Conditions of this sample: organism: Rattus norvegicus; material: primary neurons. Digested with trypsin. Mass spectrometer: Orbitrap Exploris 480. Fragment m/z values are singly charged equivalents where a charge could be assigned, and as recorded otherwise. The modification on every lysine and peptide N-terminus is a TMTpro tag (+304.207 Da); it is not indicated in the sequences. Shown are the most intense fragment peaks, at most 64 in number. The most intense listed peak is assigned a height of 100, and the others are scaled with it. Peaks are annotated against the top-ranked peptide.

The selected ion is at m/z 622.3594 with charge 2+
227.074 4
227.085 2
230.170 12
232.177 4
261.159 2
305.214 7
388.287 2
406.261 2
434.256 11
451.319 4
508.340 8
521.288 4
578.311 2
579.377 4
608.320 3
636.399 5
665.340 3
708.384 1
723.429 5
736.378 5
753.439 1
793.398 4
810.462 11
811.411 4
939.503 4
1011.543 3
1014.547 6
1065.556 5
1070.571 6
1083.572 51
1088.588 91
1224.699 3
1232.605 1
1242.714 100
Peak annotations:
451.319	y1
508.340	y2
579.377	y3
636.399	y4
723.429	y5
810.462	y6
434.256	b1
521.288	b2
608.320	b3
665.340	b4
736.378	b5
793.398	b6
406.261	a1
708.384	a5
305.214	whole tag
Putative peptide: ESSGAGK
Conf.: 99%
Molecular formula: C40[13C]14H92N10[15N]4O18; Monoisotopic mass: 1242.7065 Da; Intensity explained: 20%; Specificity: one end was not made by the enzyme; Residues the ladder does not order: none